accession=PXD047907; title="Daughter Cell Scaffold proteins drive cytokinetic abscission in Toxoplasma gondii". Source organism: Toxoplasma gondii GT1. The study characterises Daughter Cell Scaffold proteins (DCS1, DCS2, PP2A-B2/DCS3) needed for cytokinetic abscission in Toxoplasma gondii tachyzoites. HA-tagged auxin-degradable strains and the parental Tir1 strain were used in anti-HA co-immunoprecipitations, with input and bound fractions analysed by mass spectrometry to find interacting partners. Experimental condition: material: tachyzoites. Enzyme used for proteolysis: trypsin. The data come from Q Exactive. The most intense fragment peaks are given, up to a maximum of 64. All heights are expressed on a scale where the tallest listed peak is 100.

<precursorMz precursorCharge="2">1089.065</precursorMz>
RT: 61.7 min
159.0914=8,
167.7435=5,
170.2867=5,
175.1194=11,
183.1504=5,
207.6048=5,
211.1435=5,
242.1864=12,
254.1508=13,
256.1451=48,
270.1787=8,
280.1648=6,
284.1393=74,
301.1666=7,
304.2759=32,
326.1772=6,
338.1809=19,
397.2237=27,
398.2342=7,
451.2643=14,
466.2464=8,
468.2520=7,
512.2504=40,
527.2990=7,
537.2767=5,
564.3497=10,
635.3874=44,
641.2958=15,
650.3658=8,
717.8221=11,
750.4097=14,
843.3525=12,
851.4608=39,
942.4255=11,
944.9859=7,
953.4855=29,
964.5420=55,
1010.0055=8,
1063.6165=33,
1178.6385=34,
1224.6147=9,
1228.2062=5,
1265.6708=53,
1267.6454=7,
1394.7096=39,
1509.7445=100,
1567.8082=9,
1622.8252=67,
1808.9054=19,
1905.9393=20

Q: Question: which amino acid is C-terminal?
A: That is arginine (R).

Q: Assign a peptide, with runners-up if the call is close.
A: ASLPWLDESDVLTDALLYR
Chance of being right: 0.99

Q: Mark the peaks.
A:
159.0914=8 [W immonium],
167.7435=5 [none],
170.2867=5 [none],
175.1194=11 [y1],
183.1504=5 [int. LP-CO],
207.6048=5 [none],
211.1435=5 [int. LP],
242.1864=12 [none],
254.1508=13 [b3-H2O],
256.1451=48 [int. PW-CO],
270.1787=8 [none],
280.1648=6 [none],
284.1393=74 [int. PW],
301.1666=7 [none],
304.2759=32 [none],
326.1772=6 [none],
338.1809=19 [y2],
397.2237=27 [int. LPW],
398.2342=7 [none],
451.2643=14 [y3],
466.2464=8 [none],
468.2520=7 [none],
512.2504=40 [int. PWLD],
527.2990=7 [none],
537.2767=5 [b5-H2O],
564.3497=10 [y4],
635.3874=44 [y5],
641.2958=15 [int. PWLDE],
650.3658=8 [b6-H2O],
717.8221=11 [none],
750.4097=14 [y6],
843.3525=12 [none],
851.4608=39 [y7],
942.4255=11 [none],
944.9859=7 [none],
953.4855=29 [y16++],
964.5420=55 [y8],
1010.0055=8 [none],
1063.6165=33 [y9],
1178.6385=34 [y10],
1224.6147=9 [none],
1228.2062=5 [none],
1265.6708=53 [y11],
1267.6454=7 [none],
1394.7096=39 [y12],
1509.7445=100 [y13],
1567.8082=9 [none],
1622.8252=67 [y14],
1808.9054=19 [y15],
1905.9393=20 [y16]

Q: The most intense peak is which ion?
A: It is y13 at m/z 1509.7445: the last 13 residues (DESDVLTDALLYR), charge 1+.

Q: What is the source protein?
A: AP2 domain transcription factor AP2XII-1 (TGGT1_218960, A0A125YNZ7), residues 1961 to 1979.